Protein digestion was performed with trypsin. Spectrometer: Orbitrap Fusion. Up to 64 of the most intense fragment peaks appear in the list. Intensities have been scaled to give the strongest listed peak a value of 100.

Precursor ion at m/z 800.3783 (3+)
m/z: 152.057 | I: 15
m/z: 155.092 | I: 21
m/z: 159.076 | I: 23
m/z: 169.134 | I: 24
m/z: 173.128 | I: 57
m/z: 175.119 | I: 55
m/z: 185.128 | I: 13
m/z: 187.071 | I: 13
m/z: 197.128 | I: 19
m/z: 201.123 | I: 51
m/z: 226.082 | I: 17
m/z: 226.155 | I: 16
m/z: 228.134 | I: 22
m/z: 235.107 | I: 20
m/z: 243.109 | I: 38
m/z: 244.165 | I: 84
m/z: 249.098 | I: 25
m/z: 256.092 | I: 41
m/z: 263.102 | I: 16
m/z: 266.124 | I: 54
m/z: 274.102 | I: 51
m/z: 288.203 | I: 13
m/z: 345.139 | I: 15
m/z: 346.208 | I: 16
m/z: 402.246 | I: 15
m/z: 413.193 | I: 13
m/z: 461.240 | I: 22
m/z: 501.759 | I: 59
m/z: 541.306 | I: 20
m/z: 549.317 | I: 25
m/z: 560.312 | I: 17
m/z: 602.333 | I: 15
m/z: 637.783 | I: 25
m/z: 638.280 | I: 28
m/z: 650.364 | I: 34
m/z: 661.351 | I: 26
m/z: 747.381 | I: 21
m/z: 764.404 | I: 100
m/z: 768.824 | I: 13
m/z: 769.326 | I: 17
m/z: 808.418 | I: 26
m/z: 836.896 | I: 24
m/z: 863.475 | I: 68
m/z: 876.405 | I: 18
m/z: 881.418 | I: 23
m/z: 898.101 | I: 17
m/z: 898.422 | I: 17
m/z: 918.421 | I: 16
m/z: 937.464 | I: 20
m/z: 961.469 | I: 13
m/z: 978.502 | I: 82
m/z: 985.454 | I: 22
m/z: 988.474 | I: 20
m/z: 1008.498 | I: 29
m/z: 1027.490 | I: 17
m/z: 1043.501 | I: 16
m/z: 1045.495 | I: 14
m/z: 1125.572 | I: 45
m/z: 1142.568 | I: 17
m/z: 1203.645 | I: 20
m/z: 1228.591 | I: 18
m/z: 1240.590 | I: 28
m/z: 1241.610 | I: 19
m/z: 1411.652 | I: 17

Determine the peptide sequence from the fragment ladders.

Given a precursor m/z of 800.3783 and a charge of 3+, the neutral mass equals 2398.113 Da.

y series from the C-terminal end, starting value H2O + H+ (19.018):
y1 175.119: +156.101 = R
y2 288.203: +113.084 = L/I
y3 402.246: +114.043 = N
y4 549.317: +147.071 = F
y5 650.364: +101.047 = T
y6 764.404: +114.040 = N
y7 863.475: +99.071 = V
y8 978.502: +115.027 = D
y9 1125.572: +147.070 = F
y10 1240.590: +115.018 = D
y12 1411.652: +171.062 = possibly G + N
From: last y ion; to: whole peptide (MH+); difference: 987.47 = a gap of unknown composition

b ladder as read from the N-terminus, with a proton (1.007) as the base:
b2 266.124: +265.117 = possibly H + Q
b3 413.193: +147.069 = F
b(n) 988.474: +575.281 = a gap of unknown composition
b(n) 1045.495: +57.021 = G

From b 1045.495, y 1240.590 and the neutral mass: 114.04 = N

So far the sequence reads <gap 265.117>F<gap 575.281>GNDFDVNTFNLR, with masses in place of the unread parts. Any L could be I.

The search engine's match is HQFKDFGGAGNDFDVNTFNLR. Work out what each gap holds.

HQ accounts for the 265.117 gap (calc. 265.117).
KDFGGA accounts for the 575.281 gap (calc. 575.270).
The peptide's calculated mass is 2398.109 Da.

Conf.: secure, 99%
Interpreted peaks: 764.404 is y6, 978.502 is y8, 863.475 is y7, 175.119 is y1, 266.124 is b2, 1125.572 is y9, 243.109 is internal-AGN, 650.364 is y5, 638.280 is b12^2 M+1, 1240.590 is y10, 249.098 is b2-17, 549.317 is y4, 637.783 is b12^2, 985.454 is y18-17^2, 228.134 is internal-NL, 747.381 is y6-17, 235.107 is internal-DF-28, 988.474 is b9, 1411.652 is y12, 1027.490 is b10-18, 769.326 is b14^2 M+1, 263.102 is internal-DF, 402.246 is y3, 1045.495 is b10, 288.203 is y2, 413.193 is b3, 961.469 is y8-17, 768.824 is b14^2